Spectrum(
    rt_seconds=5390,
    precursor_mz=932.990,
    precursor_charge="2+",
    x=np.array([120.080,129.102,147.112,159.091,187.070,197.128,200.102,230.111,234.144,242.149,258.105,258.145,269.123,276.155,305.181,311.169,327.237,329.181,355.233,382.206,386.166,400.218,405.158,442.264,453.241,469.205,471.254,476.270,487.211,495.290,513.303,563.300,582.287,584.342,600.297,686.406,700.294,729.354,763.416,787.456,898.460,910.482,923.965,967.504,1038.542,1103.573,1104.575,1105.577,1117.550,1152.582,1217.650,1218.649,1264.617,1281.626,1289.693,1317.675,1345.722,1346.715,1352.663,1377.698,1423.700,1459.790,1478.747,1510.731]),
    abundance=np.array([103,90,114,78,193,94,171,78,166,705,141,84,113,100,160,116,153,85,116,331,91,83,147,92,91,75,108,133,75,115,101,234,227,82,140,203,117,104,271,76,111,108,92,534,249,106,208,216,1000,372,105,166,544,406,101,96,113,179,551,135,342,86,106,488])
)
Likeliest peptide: AGLLSAAENAGFSLSSIEK (confidence 99%)
Modified residues: none
Elemental formula: C81H133N21O29
Theoretical neutral mass: 1863.9578 Da
Explained intensity: 48%
Bonds covered: 14 of 18
Annotated peaks:
| m/z | ion |
|---|---|
| 120.08 | immonium F |
| 129.10 | y1-H2O |
| 147.11 | y1 |
| 230.11 | int SAA |
| 242.15 | b3 |
| 258.15 | y2-H2O |
| 276.16 | y2 |
| 327.24 | a4 |
| 355.23 | b4 |
| 386.17 | int AAEN |
| 442.26 | b5 |
| 476.27 | y4 |
| 495.29 | b6-H2O |
| 513.30 | b6 |
| 563.30 | y5 |
| 584.34 | b7 |
| 763.42 | y7 |
| 898.46 | b10 |
| 910.48 | y8 |
| 967.50 | y9 |
| 1038.54 | y10 |
| 1152.58 | y11 |
| 1281.63 | y12 |
| 1352.66 | y13 |
| 1423.70 | y14 |
| 1510.73 | y15 |

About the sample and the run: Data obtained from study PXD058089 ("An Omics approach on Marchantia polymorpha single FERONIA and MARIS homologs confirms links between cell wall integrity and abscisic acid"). organism=Marchantia polymorpha. Conditions of this sample: run type: fraction series; material: thallus with rhizoids; pooled conditions: Tak-1, Tak-2, Mpfer-1, Mpmri-1; extract: strong cation exchange fractionation; fraction: SCX fraction 8. Protease: trypsin. Mass spectrometer: Q Exactive Plus. Fragmentation method: HCD.